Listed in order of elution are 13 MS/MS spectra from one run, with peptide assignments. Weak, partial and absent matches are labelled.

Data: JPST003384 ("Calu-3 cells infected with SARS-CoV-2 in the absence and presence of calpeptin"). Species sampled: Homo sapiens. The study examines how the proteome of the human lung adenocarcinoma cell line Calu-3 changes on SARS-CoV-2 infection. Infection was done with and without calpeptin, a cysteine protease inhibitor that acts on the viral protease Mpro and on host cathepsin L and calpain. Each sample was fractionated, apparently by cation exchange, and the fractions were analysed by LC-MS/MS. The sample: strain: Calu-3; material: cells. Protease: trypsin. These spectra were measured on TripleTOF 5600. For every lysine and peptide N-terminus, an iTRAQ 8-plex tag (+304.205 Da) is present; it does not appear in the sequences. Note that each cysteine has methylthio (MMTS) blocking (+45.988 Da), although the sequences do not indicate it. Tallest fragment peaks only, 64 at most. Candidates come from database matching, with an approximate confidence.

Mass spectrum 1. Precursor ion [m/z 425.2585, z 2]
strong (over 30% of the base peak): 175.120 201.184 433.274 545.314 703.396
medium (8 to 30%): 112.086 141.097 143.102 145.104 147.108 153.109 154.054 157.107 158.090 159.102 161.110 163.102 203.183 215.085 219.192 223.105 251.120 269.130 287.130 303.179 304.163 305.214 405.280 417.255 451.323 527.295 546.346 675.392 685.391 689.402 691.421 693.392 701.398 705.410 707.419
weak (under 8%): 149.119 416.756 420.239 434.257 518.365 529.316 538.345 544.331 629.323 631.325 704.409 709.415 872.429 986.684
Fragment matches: nothing assigned
Sequence: unassigned

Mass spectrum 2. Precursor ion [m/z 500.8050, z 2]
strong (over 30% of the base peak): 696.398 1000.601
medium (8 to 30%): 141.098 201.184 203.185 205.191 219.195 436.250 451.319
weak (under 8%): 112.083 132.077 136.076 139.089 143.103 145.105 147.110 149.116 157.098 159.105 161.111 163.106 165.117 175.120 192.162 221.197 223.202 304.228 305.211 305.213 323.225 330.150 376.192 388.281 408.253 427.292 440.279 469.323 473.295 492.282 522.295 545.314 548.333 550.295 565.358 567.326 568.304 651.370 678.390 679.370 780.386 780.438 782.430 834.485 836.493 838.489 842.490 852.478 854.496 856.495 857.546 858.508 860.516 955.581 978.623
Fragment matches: nothing assigned
Sequence: no confident match

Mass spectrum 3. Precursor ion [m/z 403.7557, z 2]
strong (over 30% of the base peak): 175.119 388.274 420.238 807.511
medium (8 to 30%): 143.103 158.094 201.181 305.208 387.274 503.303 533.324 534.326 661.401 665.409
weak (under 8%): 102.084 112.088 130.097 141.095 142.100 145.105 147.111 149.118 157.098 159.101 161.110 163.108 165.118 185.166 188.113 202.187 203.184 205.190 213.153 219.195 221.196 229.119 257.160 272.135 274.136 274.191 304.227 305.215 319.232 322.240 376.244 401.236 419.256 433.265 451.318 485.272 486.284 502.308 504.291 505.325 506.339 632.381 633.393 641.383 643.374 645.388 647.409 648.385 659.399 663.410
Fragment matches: nothing assigned
Sequence: unknown

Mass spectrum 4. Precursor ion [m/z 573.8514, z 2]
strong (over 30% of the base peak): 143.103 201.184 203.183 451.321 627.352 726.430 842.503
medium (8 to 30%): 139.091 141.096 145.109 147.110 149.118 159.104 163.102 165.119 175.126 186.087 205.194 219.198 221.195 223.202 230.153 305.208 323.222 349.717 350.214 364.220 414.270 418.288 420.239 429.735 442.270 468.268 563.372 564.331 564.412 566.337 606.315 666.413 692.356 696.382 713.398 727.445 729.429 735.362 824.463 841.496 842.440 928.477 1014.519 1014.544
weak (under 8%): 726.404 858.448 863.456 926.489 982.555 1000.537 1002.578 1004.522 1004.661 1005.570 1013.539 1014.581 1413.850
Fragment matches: nothing assigned
Sequence: not identified

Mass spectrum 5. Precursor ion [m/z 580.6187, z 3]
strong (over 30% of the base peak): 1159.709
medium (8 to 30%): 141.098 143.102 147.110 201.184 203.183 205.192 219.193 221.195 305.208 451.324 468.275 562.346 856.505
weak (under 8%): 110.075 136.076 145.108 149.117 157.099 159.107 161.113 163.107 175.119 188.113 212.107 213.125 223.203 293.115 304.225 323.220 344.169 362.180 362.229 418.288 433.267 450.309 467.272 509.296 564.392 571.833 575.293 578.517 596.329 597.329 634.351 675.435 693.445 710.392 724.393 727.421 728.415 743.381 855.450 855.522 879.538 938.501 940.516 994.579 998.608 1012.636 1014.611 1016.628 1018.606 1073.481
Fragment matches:
m/z 175.119: y1
m/z 575.293: y5
m/z 1073.481: y9
m/z 433.267: b1
m/z 596.329: b2
m/z 724.393: b4
m/z 136.076: immonium Y
Sequence: QYAGYDYSQQGR
Chance of being right: 35%
Runners-up: none close

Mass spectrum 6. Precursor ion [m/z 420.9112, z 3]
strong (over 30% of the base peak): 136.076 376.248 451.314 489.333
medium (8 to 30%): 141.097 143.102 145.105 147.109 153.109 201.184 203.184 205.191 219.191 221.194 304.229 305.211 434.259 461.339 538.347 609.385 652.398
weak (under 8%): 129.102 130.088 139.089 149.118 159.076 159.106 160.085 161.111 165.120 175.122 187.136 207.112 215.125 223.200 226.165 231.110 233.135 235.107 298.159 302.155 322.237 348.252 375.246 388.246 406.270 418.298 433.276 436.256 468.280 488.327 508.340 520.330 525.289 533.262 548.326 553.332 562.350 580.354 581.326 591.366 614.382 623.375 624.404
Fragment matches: nothing assigned
Sequence: unidentified

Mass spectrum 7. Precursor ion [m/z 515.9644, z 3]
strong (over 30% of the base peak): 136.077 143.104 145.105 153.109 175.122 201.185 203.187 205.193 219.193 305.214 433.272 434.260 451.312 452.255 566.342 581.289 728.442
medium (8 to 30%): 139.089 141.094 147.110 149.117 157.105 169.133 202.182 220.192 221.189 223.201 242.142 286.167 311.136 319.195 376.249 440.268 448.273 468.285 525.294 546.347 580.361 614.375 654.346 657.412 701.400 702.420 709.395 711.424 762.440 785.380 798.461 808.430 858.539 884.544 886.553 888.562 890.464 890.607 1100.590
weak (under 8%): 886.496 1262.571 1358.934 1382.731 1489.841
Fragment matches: nothing assigned
Sequence: no confident match

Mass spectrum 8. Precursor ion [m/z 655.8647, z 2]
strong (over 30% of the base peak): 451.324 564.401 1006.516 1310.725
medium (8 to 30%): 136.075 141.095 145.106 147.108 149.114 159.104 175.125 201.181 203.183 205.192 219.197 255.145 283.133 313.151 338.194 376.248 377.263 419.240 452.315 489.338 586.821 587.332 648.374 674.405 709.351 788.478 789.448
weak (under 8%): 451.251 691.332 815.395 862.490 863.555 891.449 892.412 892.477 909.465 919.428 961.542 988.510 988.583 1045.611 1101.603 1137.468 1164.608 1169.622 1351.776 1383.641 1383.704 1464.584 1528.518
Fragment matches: nothing assigned
Sequence: unidentified

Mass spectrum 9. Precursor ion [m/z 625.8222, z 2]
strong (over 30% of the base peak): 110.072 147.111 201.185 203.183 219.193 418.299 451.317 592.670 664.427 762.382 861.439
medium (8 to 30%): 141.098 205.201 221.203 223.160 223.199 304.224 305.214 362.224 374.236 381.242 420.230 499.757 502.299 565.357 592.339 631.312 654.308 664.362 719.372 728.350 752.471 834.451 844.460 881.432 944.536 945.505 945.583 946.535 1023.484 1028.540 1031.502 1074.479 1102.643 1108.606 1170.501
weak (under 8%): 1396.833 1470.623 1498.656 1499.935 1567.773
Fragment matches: nothing assigned
Sequence: not identified

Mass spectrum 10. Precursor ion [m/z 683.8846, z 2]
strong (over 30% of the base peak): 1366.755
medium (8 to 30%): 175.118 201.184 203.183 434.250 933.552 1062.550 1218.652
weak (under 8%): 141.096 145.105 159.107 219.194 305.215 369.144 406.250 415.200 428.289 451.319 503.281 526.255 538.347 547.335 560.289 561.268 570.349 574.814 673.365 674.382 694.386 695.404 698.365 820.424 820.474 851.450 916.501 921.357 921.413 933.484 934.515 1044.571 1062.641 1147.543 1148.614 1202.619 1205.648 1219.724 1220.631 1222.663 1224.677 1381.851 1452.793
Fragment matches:
m/z 175.118: y1
m/z 560.289: y4
m/z 673.365: y5
m/z 820.424: y6
m/z 434.250: b1
m/z 547.335: b2
m/z 415.200: y3-NH3
m/z 916.501: y7-NH3
m/z 1366.755: precursor
Sequence: ELFIQQER
Chance of being right: 70%
Runners-up: none close

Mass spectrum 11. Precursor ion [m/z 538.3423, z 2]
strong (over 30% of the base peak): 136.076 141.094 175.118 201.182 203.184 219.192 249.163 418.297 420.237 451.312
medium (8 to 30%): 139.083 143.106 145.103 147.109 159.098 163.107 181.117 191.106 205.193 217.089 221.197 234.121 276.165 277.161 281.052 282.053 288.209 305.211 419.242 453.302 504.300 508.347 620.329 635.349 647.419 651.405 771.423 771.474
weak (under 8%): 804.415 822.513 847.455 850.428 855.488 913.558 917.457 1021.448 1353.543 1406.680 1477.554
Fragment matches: nothing assigned
Sequence: none found

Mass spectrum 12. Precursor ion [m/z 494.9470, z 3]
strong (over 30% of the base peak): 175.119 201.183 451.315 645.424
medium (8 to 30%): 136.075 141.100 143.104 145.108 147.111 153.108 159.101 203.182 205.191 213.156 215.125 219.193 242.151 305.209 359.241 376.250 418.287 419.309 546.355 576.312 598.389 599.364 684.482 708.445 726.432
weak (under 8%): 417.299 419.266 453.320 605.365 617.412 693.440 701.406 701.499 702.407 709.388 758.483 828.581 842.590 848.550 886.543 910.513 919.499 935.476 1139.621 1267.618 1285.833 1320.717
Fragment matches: nothing assigned
Sequence: not identified

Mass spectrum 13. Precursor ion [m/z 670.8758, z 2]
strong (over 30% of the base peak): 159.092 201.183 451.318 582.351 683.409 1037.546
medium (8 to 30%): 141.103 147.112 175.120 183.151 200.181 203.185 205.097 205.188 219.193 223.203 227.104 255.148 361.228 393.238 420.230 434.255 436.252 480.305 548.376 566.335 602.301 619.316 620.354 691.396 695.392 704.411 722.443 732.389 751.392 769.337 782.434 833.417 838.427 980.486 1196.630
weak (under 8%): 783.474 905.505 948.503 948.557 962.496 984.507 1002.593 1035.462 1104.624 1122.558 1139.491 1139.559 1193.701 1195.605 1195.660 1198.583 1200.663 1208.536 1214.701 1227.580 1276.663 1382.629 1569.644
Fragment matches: nothing assigned
Sequence: no confident match